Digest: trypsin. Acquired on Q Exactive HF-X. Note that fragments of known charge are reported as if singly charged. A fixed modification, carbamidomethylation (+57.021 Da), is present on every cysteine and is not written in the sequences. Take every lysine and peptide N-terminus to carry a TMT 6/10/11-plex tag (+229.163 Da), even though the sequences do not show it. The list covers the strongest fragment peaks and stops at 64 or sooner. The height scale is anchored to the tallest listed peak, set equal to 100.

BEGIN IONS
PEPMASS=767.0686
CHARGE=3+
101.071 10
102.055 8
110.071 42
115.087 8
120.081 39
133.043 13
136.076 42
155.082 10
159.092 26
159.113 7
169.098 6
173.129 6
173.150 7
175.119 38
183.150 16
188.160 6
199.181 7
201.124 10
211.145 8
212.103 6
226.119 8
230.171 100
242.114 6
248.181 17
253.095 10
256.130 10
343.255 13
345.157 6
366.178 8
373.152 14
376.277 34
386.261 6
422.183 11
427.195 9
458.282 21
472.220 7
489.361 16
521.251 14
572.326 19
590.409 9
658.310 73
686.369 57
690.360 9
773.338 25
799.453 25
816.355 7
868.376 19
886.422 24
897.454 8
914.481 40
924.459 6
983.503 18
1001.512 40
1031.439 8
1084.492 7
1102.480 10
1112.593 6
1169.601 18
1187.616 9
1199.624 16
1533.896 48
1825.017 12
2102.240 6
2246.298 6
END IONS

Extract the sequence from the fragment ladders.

In neutral form, the 3+ precursor at m/z 767.0686 has a mass of 2298.184 Da.

In the y series, reading runs from the C-terminus and begins at water plus a proton (19.018):
y1 175.119: +156.101 = R
y3 422.183: +247.064 = a mass that would fit C(+57.02) + S
y4 521.251: +99.068 = V
y5 658.310: +137.059 = H
y6 773.338: +115.028 = D
y7 886.422: +113.084 = L/I
y9 1112.593: +226.171 = a gap consistent with L/I + L/I
y10 1199.624: +87.031 = S
Step from the final y ion to the whole peptide (MH+): 1099.57 = a gap that this step does not resolve

b ladder, read from the N-terminal end, beginning with a proton (1.007):
b1 343.255: +342.248 = L/I with the terminal +229.16
b2 458.282: +115.027 = D
b3 572.326: +114.044 = N
b4 686.369: +114.043 = N
b5 799.453: +113.084 = L/I
b6 914.481: +115.028 = D
b7 1001.512: +87.031 = S
b9 1187.616: +186.104 = a mass that would fit S + V

The complement of y 1199.624 lies 99.06 from b 1001.512: V

Reading, N- to C-terminus: LDNNLDSVS<gap 226.171>LDHV<gap 247.064>R (unresolved stretches are given as masses). Each L may be isoleucine.

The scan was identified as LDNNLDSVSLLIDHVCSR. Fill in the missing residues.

226.171: LL, 226.168 by calculation
247.064: C[Carbamidomethyl]S, 247.063 by calculation
The whole peptide comes to 2298.184 Da, against 2298.184 measured.

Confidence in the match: 0.99
Annotated peaks: [(230.171, "tag ion"), (658.310, "y5"), (686.369, "b4"), (110.071, "immonium H"), (914.481, "b6"), (1001.512, "b7"), (175.119, "y1"), (799.453, "b5"), (773.338, "y6"), (886.422, "y7"), (458.282, "b2"), (572.326, "b3"), (1169.601, "b9-H2O"), (983.503, "b7-H2O"), (1199.624, "y10"), (521.251, "y4"), (343.255, "b1"), (133.043, "immonium C(cam)"), (422.183, "y3"), (253.095, "internal DH"), (201.124, "internal SL"), (1187.616, "b9"), (366.178, "internal IDH"), (897.454, "b6-NH3"), (1112.593, "y9"), (173.129, "internal SL-CO")]